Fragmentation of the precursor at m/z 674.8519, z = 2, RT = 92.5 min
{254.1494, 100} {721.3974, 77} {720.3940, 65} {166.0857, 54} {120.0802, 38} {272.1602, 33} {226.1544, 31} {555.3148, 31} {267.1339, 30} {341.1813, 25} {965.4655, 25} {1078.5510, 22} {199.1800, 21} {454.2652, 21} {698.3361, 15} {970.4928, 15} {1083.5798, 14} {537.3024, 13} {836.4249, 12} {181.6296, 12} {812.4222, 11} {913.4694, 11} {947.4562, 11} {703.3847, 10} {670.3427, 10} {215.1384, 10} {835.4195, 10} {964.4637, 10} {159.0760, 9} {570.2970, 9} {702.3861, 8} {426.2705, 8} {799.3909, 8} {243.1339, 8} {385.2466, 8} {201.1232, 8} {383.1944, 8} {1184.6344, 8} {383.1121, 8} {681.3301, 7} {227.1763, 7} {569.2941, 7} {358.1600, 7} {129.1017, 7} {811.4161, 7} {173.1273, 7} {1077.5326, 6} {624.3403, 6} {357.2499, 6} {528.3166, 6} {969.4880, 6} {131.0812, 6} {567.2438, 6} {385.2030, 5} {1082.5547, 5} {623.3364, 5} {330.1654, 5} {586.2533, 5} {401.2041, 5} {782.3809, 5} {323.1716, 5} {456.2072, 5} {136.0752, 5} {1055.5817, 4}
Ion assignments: 166.0857 (y_1 +F) | 267.1339 (y_2 +T) | 623.3364 (y_5 +KDL) | 720.3940 (y_6 +P) | 835.4195 (y_7 +D) | 964.4637 (y_8 +E) | 1077.5326 (y_9 +I) | 159.0760 (b_2 +AS) | 272.1602 (b_3 +I) | 385.2466 (b_4 +I) | 969.4880 (b_9) | 1082.5547 (b_10 +L) | 702.3861 (y_6-H2O) | 254.1494 (b_3-H2O) | 131.0812 (a_2) | 357.2499 (a_4) | 173.1273 (SI-CO internal) | 199.1800 (II-CO internal) | 201.1232 (SI internal) | 215.1384 (LT internal) | 226.1544 (PK internal) | 227.1763 (II internal) | 243.1339 (IE internal) | 330.1654 (DLT internal) | 341.1813 (DPK internal) | 358.1600 (IED internal) | 454.2652 (PKDL internal) | 456.2072 (DPKD internal) | 555.3148 (PKDLT internal) | 120.0802 (imm F)
Shortlist:
1. ASIIEDPKDLTF, high, 99%
Chemical formula: C61H97N13O21 | Precursor mass error: -2.2 ppm | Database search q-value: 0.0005 | Neutral mass: 1347.689 Da | Peptide ends: one end was not made by the enzyme

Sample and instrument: Organism: Arabidopsis thaliana. Experimental condition: genotype: DCS1 overexpression (YFP tag); treatment: immunoprecipitation bait DCS1 (YFP tag). The proteins underwent trypsin digestion. MS instrument: Orbitrap Fusion | fragmentation: HCD.